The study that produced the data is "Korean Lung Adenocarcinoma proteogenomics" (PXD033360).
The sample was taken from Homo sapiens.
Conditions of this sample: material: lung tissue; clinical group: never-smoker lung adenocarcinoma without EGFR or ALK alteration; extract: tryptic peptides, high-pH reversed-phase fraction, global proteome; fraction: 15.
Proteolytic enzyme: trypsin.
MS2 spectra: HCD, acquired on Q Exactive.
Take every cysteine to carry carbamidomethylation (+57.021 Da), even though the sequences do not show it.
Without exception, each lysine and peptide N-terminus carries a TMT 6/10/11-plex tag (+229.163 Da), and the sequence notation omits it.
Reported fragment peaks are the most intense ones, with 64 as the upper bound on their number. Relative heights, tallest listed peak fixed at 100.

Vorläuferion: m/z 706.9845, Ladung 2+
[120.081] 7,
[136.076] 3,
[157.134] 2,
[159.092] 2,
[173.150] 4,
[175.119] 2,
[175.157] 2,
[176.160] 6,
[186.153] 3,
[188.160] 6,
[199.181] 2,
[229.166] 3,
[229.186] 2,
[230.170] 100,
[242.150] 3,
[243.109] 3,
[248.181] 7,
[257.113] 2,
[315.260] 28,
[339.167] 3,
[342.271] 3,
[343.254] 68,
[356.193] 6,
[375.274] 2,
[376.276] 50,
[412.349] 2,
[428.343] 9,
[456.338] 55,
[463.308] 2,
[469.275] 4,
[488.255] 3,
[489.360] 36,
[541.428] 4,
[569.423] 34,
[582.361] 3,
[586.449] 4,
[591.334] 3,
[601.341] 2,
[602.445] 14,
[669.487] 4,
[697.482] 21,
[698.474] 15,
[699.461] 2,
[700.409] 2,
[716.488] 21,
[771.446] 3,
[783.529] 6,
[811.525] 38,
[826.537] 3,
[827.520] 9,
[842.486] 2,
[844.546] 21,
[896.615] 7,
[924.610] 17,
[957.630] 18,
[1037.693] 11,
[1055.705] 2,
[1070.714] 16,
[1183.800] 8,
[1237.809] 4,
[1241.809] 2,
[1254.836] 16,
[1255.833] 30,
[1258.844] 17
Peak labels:
- y1 +K, 376.276
- y2 +I, 489.360
- y3 +L, 602.445
- y4 +N, 716.488
- y5 +Q, 844.546
- y6 +I, 957.630
- y7 +L, 1070.714
- b1 +I, 343.254
- b2 +L, 456.338
- b3 +I, 569.423
- b4 +Q, 697.482
- b5 +N, 811.525
- b6 +L, 924.610
- b7 +I, 1037.693
- y4-NH3, 699.461
- y5-NH3, 827.520
- a1, 315.260
- a2, 428.343
- a3, 541.428
- a4, 669.487
- a5, 783.529
- a6, 896.615
- parent-NH3 2+, 698.474
- int. IQ, 242.150
- int. QN, 243.109
- int. IQN, 356.193
- int. LIQN, 469.275
- intact tag, 230.170
Plausible peptides:
1) ILIQNLIK	55%
2) ILLQNLLK	35%
3) LLLQNILK	10%
Measured neutral mass: 1411.954 Da